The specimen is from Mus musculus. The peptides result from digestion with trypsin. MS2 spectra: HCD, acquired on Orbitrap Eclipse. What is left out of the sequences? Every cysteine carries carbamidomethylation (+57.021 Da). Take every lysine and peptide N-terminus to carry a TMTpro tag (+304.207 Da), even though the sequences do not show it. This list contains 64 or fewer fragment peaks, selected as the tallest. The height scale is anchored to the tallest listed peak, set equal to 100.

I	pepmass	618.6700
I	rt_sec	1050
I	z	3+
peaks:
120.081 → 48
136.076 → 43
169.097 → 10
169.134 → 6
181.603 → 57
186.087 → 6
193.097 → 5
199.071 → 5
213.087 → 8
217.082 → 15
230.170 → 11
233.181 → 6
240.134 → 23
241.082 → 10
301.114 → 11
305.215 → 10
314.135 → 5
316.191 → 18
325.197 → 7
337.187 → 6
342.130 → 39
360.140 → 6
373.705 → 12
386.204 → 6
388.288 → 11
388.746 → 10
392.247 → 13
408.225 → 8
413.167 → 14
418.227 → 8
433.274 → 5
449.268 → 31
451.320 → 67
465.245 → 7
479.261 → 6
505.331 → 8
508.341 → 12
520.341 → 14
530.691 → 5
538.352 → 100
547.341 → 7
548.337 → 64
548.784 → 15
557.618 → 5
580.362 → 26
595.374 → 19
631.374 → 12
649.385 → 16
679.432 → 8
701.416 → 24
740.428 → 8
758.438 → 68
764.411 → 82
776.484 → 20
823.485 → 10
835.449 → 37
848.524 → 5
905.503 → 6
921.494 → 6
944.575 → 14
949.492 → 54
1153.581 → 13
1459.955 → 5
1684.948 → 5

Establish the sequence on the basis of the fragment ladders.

Since the precursor at m/z 618.6700 has charge 3+, its neutral mass is 1852.988 Da.

y ladder, read from the C-terminal end, beginning with water plus a proton (19.018):
y1 451.320: +432.302 = K(+304.21)
y2 538.352: +87.032 = S
y3 701.416: +163.064 = Y
y4 758.438: +57.022 = G
y5 905.503: +147.065 = F
Gap between the last y ion and the whole peptide (MH+): 948.49 = a gap that this step does not resolve

Starting from a proton (1.007), the b series reads from the N-terminus:
b1 392.247: +391.240 = S with the terminal +304.21
b2 449.268: +57.021 = G
b3 548.337: +99.069 = V
b4 649.385: +101.048 = T
b5 764.411: +115.026 = D
b6 835.449: +71.038 = A
b7 949.492: +114.043 = N
b9 1153.581: +204.089 = a gap that fits F + G (order open)
From the end of the b ladder to the whole peptide (MH+, less water): 682.40 = a gap that this step does not resolve

The spectrum matches SGVTDANFGYSK, whose calculated mass is 1852.982 Da.

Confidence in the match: very strong, 99%
Peak annotations:
451.320  y1+
538.352  y2+
701.416  y3+
758.438  y4+
905.503  y5+
392.247  b1+
449.268  b2+
548.337  b3+
649.385  b4+
764.411  b5+
835.449  b6+
949.492  b7+
1153.581  b9+
740.428  y4-H2O+
631.374  b4-H2O+
520.341  a3+
921.494  a7+
186.087  AN internal
199.071  TD-H2O internal
217.082  TD internal
301.114  DAN internal
120.081  Imm-F
136.076  Imm-Y
305.215  cleaved tag